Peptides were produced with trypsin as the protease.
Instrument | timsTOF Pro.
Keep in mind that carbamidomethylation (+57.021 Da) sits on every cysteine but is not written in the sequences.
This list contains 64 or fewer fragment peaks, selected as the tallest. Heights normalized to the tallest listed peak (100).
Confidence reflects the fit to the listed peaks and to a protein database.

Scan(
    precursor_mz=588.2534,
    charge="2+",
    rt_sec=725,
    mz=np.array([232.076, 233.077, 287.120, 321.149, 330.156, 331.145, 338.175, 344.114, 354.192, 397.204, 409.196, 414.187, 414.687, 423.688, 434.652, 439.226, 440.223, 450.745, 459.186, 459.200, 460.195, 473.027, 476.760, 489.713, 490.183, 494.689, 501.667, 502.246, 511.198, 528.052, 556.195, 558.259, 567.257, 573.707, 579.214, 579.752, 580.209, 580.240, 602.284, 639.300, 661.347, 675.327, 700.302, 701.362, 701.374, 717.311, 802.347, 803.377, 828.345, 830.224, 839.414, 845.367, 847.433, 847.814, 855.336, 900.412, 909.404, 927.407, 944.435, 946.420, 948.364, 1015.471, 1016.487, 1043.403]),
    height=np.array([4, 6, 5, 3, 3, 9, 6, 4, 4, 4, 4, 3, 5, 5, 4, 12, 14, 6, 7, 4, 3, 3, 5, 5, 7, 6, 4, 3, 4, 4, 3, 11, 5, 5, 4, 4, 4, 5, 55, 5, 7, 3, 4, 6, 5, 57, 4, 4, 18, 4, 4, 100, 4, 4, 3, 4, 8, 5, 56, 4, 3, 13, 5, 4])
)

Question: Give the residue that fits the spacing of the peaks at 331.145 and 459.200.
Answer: The difference is 128.055, which corresponds to glutamine (Q), residue mass 128.059.

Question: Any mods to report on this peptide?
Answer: No, nothing to report.

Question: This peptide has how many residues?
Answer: The peptide is 9 residues long.

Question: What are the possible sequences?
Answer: CAVQDYTYR [firm]

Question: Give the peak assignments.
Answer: 845.367 = y6, 717.311 = y5, 944.435 = y7, 602.284 = y4, 828.345 = y6-NH3, 1015.471 = y8, 439.226 = y3, 331.145 = b3, 338.175 = y2, 927.407 = y7-NH3, 459.200 = b4, 232.076 = b2, 414.187 = y6-H2O++, 321.149 = y2-NH3